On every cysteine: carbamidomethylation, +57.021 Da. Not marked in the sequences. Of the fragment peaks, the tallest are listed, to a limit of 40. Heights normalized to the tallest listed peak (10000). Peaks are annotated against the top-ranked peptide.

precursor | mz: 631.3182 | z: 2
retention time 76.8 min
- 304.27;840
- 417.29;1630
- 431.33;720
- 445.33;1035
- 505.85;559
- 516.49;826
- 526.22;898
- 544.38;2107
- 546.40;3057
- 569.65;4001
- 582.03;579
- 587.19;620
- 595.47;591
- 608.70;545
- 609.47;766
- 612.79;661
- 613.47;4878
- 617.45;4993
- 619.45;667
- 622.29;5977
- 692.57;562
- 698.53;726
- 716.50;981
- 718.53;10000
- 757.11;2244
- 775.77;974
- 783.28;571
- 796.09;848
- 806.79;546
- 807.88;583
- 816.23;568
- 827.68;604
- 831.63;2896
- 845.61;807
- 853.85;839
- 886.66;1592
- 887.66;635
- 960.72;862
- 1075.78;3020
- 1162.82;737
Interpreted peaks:
304.27 → y2
417.29 → y3
546.40 → y4
617.45 → y5
718.53 → y6
831.63 → y7
960.72 → y8
1075.78 → y9
1162.82 → y10
582.03 → y10++
431.33 → b4
544.38 → b5
716.50 → b7
845.61 → b8
698.53 → b7-H2O
516.49 → a5
622.29 → precursor-H2O++
Peptide: VSDELTAELER, 99%
Modifications: none
Error: +1.7 ppm
Explained intensity: 61%
Cleavages seen: 9 of 10
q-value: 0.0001
Taxon: Staphylococcus aureus
Residues the ladder does not order: E10-R11

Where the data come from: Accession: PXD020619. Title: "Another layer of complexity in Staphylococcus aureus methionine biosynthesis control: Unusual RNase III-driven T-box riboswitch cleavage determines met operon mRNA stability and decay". Sample origin: Staphylococcus aureus subsp. aureus str. Newman. Cleavage enzyme: trypsin. Peptide fragmentation: CID. Fragment masses are of low resolution, good to about 0.5 m/z.